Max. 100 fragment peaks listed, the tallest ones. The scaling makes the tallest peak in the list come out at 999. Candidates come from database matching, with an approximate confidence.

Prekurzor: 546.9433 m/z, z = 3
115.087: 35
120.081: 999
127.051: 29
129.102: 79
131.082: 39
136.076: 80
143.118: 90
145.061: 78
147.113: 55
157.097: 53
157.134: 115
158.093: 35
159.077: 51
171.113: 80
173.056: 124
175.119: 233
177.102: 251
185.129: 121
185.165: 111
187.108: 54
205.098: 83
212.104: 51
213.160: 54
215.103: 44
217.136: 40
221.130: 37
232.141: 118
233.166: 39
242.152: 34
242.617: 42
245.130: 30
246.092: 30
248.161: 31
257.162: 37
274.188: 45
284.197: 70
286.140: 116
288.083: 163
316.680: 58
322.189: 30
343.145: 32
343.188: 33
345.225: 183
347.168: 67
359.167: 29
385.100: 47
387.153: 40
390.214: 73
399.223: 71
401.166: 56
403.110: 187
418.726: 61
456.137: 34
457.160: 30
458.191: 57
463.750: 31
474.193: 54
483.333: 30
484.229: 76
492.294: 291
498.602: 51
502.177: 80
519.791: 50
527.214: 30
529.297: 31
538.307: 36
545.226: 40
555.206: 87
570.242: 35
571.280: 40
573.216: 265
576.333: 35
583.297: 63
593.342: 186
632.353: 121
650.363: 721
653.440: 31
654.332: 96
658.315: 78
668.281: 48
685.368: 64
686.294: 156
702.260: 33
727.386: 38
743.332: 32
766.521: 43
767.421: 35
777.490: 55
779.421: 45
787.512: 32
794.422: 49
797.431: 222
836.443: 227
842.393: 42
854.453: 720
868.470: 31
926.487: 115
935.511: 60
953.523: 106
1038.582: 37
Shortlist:
1) DGDDVALVGFGTFAVR	99%
Modified residues: none; Chemical formula: C73H111N19O24; Calculated mass: 1637.8049 Da; Share of listed intensity explained: 76%; Protein match: DNA-binding protein HU-beta (hupB, A0A6L9JJL4); Organism: Photorhabdus laumondii; Residues whose order the peaks leave open: D1-G2
What each peak is: 120.081 F immonium, 650.363 y6, 854.453 y8, 492.294 y4, 573.216 b6, 177.102 int. GF-CO, 175.119 y1, 836.443 y8-H2O, 797.431 y7, 403.110 b4, 593.342 y5, 345.225 y3, 288.083 b3, 686.294 b7, 173.056 b2, 632.353 y6-H2O, 185.129 int. AL, 286.140 int. DVA, 157.134 int. AL-CO, 185.165 int. LV-CO, 953.523 y9, 143.118 int. VA-CO, 555.206 b6-H2O, 205.098 int. GF, 502.177 b5, 171.113 int. VA, 129.102 int. VG-CO, 658.315 a7, 145.061 a2, 390.214 y7-H2O^2, 399.223 y7^2, 284.197 int. VAL, 418.726 y8-H2O^2, 935.511 y9-H2O, 316.680 y6-H2O^2, 401.166 int. DDVA, 187.108 int. DV-CO, 213.160 int. LV, 157.097 int. VG, 159.077 int. GT, 385.100 b4-H2O, 274.188 y2, 779.421 y7-H2O, 215.103 int. DV, 842.393 b9, 387.153 int. GDDV, 545.226 a6, 131.082 int. GT-CO, 257.162 y2-NH3, 158.093 y1-NH3

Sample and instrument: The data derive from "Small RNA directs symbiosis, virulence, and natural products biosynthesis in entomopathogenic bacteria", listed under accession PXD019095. Taxonomy: Photorhabdus laumondii. Protein digestion was performed with trypsin. The experiment used Q Exactive as its mass spectrometer.